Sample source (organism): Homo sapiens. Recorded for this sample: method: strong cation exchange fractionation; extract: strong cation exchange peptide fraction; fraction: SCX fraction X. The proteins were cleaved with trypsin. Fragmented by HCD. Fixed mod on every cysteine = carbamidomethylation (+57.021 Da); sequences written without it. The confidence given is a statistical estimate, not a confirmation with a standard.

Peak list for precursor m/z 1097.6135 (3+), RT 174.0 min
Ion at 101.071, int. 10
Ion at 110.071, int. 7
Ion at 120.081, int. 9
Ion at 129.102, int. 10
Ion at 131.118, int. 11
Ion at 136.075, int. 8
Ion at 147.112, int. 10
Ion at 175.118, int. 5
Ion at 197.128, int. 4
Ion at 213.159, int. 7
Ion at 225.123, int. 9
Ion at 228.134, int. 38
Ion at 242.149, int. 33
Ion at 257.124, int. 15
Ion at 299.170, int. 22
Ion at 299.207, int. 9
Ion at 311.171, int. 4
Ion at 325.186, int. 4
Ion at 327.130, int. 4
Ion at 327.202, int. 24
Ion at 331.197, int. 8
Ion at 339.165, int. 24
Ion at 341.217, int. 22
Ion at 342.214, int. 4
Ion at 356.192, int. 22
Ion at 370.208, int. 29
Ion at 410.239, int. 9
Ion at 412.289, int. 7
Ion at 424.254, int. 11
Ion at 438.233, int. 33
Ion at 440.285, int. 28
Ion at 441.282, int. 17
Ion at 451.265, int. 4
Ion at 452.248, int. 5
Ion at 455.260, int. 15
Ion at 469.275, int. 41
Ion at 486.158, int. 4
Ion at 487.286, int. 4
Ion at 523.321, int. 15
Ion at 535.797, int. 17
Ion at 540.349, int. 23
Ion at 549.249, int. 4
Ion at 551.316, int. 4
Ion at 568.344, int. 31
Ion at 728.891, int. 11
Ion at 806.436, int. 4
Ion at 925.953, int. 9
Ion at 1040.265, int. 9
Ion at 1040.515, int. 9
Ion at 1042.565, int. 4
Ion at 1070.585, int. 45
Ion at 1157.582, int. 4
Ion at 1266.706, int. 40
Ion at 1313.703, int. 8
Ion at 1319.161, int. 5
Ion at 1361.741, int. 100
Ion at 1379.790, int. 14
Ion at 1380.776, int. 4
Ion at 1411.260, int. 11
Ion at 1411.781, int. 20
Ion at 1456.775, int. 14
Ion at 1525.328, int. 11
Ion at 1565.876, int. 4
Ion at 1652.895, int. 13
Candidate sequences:
* LQGAVVPPVNGVEIHVDSVLPVPPIEFGVSPK picked at isotope +1 0.90
Molecular formula: C153H245N37O43
Source protein: Protein PRRC2B (PRRC2B, Q5JSZ5)
Position in protein: 1760-1791
Organism: Homo sapiens
Stretches of unproven order: L1-Q2, P7-D17, S18-V19, P21-V22, P23-F27, G28-V29, S30-P31
Marked peaks: 101.071 imm. Q, 110.071 imm. H, 120.081 imm. F, 129.102 y1-H2O, 147.112 y1, 197.128 internal VP, 213.159 internal VL, 225.123 b2-NH3, 228.134 internal GAV, 242.149 b2, 257.124 internal QGA, 299.170 b3, 311.171 internal PVN, 327.202 internal GAVV, 331.197 y3, 342.214 a4, 356.192 internal QGAV, 370.208 b4, 441.282 a5, 451.265 b5-H2O, 452.248 b5-NH3, 469.275 b5, 487.286 y5, 535.797 y10^2, 540.349 a6, 551.316 b6-NH3, 568.344 b6, 1070.585 y10, 1266.706 y12, 1361.741 y26^2, 1379.790 y13, 1565.876 y15